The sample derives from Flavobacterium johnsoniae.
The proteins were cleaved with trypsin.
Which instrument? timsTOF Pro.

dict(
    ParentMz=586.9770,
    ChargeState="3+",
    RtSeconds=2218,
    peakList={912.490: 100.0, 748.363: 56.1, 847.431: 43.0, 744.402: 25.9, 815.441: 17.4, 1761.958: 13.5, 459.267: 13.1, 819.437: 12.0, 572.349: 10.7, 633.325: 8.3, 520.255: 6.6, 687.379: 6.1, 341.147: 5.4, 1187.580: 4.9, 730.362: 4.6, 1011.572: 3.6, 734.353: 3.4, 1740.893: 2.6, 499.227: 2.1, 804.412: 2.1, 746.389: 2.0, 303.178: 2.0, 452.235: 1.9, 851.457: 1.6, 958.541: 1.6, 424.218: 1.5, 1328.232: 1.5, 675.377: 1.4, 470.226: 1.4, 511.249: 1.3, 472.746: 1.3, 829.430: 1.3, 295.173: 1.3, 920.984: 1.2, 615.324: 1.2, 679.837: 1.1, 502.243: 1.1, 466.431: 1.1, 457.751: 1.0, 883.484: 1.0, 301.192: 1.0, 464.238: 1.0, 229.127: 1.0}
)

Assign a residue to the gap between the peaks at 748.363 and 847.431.
The residue matching the gap of 99.068 is valine (V), residue mass 99.068.

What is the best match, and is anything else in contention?
HIGPDLDVPAGDIGVGAR
Posterior probability: 0.99
Other candidates: none close

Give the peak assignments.
303.178 y3+, 459.267 y5+, 572.349 y6+, 687.379 y7+, 744.402 y8+, 815.441 y9+, 912.490 y10+, 1011.572 y11+, 520.255 b5+, 748.363 b7+, 847.431 b8+, 424.218 b8++, 472.746 b9++, 1187.580 b12+, 229.127 y2-NH3+, 502.243 b5-H2O+, 615.324 b6-H2O+, 730.362 b7-H2O+, 829.430 b8-H2O+, 819.437 a8+, 341.147 PAGD internal, 511.249 PAGDIG internal

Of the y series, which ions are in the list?
y3, y5, y6, y7, y8, y9, y10 and y11.

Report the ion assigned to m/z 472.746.
The ion b9++ gives the peak at m/z 472.746; it corresponds to the first 9 residues (HIGPDLDVP), charge 2+.

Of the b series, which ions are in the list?
b5, b7, b8, b9 and b12.